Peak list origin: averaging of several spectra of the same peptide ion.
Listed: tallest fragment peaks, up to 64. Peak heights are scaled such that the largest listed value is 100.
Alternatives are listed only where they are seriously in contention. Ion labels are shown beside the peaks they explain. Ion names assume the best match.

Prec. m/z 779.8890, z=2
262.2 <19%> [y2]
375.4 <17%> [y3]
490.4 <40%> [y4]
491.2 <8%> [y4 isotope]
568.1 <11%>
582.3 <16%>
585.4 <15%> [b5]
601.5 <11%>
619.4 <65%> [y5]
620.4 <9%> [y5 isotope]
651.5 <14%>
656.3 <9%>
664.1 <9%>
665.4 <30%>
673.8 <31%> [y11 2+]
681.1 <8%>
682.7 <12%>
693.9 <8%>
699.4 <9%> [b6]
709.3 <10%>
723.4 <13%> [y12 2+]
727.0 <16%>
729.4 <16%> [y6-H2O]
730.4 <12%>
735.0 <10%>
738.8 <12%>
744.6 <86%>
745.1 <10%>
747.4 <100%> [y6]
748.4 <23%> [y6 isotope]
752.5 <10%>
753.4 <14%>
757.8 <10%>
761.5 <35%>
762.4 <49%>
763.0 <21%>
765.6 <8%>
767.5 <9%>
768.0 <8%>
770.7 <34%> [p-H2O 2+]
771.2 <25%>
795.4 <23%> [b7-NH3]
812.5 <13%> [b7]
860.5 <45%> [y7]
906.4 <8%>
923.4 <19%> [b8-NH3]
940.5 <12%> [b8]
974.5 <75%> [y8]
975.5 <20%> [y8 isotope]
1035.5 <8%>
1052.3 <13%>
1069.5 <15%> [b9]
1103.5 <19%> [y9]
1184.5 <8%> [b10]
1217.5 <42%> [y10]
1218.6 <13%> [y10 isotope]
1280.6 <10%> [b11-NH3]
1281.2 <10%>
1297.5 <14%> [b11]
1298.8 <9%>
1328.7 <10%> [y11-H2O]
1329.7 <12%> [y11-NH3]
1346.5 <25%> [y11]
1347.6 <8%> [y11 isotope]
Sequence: LVENENLQEDLSR
Match confidence: confident
Protein: GRIP domain-containing protein C119.12 (SPBC119.12, O42903); Residues: 11-23; Species: Schizosaccharomyces pombe; Order not shown by the fragments: S12-R13

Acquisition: Source species: Schizosaccharomyces pombe. The experiment used CID for fragmentation. Low-resolution MS/MS; allow 0.5 m/z on fragment masses.